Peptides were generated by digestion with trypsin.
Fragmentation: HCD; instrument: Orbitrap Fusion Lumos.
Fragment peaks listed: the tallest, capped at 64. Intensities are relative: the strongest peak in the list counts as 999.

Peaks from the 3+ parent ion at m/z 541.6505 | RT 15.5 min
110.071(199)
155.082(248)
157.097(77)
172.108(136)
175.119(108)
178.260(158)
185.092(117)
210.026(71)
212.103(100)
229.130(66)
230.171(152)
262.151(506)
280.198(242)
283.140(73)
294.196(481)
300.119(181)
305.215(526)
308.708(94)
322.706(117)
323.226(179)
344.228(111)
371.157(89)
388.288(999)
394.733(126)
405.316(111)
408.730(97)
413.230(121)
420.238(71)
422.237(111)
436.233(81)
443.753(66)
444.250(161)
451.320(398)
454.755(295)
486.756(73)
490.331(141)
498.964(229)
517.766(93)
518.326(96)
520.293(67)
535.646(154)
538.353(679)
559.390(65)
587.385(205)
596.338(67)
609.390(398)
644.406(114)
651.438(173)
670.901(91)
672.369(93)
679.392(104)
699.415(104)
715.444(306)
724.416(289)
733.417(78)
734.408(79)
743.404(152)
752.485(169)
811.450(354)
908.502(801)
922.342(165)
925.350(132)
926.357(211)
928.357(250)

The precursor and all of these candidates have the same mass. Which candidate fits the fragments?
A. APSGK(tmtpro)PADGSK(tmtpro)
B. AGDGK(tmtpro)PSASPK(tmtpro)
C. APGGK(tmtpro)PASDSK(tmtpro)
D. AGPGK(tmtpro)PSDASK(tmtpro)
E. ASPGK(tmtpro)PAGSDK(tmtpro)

It is D, AGPGK(tmtpro)PSDASK(tmtpro).

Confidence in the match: almost certain
Fragment assignments: {"451.320": "y1", "538.353": "y2", "609.390": "y3", "724.416": "y4", "811.450": "y5", "908.502": "y6", "454.755": "y6++", "670.901": "y7++", "699.415": "y8++", "498.964": "y9+++", "283.140": "b4", "715.444": "b5", "535.646": "precursor-H2O+++", "212.103": "internal GPG", "300.119": "internal PSD", "371.157": "internal PSDA", "587.385": "internal PGK(tmtpro)", "644.406": "internal GPGK(tmtpro)", "305.215": "whole tag"}